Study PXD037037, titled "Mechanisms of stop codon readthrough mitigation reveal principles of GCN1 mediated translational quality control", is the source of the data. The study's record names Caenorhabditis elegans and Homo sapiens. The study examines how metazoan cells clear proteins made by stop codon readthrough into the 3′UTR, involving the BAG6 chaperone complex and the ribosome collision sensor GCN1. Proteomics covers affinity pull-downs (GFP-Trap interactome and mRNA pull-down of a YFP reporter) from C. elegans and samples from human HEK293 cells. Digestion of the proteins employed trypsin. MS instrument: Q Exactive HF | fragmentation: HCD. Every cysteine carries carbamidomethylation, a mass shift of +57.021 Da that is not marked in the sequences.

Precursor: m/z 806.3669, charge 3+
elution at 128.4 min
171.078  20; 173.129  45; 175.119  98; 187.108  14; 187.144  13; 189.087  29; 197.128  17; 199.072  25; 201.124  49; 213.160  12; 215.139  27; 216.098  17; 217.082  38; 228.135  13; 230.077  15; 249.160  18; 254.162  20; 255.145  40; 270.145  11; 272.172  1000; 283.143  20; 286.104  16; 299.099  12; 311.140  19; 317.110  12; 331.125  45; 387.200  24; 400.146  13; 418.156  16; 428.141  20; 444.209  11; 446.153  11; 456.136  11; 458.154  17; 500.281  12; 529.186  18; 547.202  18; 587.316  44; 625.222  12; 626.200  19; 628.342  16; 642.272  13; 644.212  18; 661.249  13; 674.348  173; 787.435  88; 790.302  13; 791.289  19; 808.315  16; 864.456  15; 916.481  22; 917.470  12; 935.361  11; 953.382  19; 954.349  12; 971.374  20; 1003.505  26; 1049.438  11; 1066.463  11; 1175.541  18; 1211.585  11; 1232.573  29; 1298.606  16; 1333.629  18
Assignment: STDGNGEFYLTGGDSEISSIDPR
Estimated confidence: 98%
Mods: none
Molecular formula: C101H153N27O42
Monoisotopic mass: 2416.0666 Da
Precursor mass error: +5.1 ppm
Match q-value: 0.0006
Source protein: Transthyretin-like family protein (ttr-32, Q95Y92)
Species: Caenorhabditis elegans
Residues whose order the peaks leave open: S1-T2, D3-E7, G13-D14
Labelled peaks:
- 171.078: b2-H2O
- 173.129: internal IS-CO
- 175.119: y1
- 187.144: internal LT-CO
- 189.087: b2
- 197.128: internal LT-H2O
- 199.072: internal TD-H2O
- 201.124: internal IS
- 215.139: internal LT
- 216.098: internal TGG
- 217.082: internal TD
- 230.077: internal GGD
- 254.162: y2-H2O
- 255.145: y2-NH3
- 272.172: y2
- 283.143: internal FY-CO
- 286.104: b3-H2O
- 311.140: internal FY
- 317.110: internal GGDS
- 331.125: internal TGGD
- 387.200: y3
- 458.154: b5-NH3
- 500.281: y4
- 587.316: y5
- 644.212: b7-NH3
- 661.249: b7
- 674.348: y6
- 787.435: y7
- 790.302: b8-H2O
- 791.289: b8-NH3
- 808.315: b8
- 916.481: y8
- 954.349: b9-NH3
- 971.374: b9
- 1003.505: y9
- 1066.463: b10-H2O
- 1175.541: y11
- 1232.573: y12
- 1333.629: y13